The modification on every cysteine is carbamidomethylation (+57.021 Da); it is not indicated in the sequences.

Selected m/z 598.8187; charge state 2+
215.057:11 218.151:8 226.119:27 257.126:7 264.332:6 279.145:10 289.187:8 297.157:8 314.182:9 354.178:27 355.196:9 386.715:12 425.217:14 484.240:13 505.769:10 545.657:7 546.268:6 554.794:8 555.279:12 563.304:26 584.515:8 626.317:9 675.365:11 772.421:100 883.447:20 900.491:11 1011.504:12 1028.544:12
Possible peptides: {"APQQPGK[+72.0211]EAAK": 0.85}
Elemental formula: C51H85N15O18; Calculated monoisotopic mass: 1195.6197 Da; Precursor error: +2.6 ppm; Share of listed intensity explained: 86%; Bonds covered: 7 of 10; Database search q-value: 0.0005; From protein: Msx2-interacting protein (SPEN, Q96T58); Protein's organism: Homo sapiens; Precursor neutral mass: 1195.623 Da; Order not shown by the fragments: G6-E8, A10-K11
What each peak is: 218.15: y(2) | 226.12: internal PQ | 257.13: internal QQ | 279.15: b(3)-H2O | 289.19: y(3) | 297.16: b(3) | 354.18: internal PQQ | 386.72: y(7)++ | 425.22: b(4) | 484.24: internal PGK[+72.0211]E | 505.77: y(9)-H2O++ | 554.79: y(10)-NH3++ | 555.28: internal PGK[+72.0211]EA | 563.30: y(10)++ | 626.32: internal PGK[+72.0211]EAA | 675.37: y(6) | 772.42: y(7) | 883.45: y(8)-NH3 | 900.49: y(8) | 1011.50: y(9)-NH3 | 1028.54: y(9)

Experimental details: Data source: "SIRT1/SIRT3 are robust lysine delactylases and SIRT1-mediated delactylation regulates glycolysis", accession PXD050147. The specimen is from Homo sapiens. Experimental condition: strain: HepG2; material: cells; health: hepatoblastoma; genotype: wild type; extract: lysine lactylation peptide enrichment (pan anti-Kla). Digest: trypsin. MS2 spectra: HCD, acquired on Q Exactive HF.